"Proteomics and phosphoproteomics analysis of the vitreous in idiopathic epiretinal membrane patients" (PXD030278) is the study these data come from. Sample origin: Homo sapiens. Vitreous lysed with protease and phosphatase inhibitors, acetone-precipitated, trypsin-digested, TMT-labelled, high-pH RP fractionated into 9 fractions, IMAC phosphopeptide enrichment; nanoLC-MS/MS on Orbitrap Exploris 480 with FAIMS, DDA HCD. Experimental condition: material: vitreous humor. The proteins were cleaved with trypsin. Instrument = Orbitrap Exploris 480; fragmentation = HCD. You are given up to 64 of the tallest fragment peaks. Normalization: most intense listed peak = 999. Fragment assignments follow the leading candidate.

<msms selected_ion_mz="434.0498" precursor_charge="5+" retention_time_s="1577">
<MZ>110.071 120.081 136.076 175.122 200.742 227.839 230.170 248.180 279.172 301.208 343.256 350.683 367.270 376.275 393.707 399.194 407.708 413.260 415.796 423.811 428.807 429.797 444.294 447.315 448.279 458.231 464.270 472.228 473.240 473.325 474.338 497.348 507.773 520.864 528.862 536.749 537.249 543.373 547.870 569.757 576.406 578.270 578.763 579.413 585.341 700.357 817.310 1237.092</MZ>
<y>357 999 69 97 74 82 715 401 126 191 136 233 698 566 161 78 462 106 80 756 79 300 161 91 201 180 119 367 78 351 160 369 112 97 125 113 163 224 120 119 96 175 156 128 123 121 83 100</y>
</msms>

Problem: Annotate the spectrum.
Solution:
y1: 376.28
y2++: 367.27
y3++: 423.81
y4++: 497.35
y5++: 547.87
b1: 301.21
b2: 448.28
b3: 585.34
b4: 700.36
b4++: 350.68
b5++: 407.71
b6++: 472.23
b7++: 536.75
b5-NH3++: 399.19
b8-H2O++: 578.27
b8-NH3++: 578.76
imm. H: 110.07
imm. F: 120.08
whole tag: 230.17

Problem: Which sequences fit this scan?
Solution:
1) [TMT6plex]-AFHDNEETFLK[TMT6plex]K[TMT6plex] (99%)

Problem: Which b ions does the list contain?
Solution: b1, b2, b3, b4, b5, b6 and b7.

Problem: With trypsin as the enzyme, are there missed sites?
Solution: The number of missed sites is 1: after K11.

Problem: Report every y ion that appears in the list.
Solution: y1, y2, y3, y4 and y5.

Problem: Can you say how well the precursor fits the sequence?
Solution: The mass error is +1.7 ppm, as the calculated m/z is 434.0491.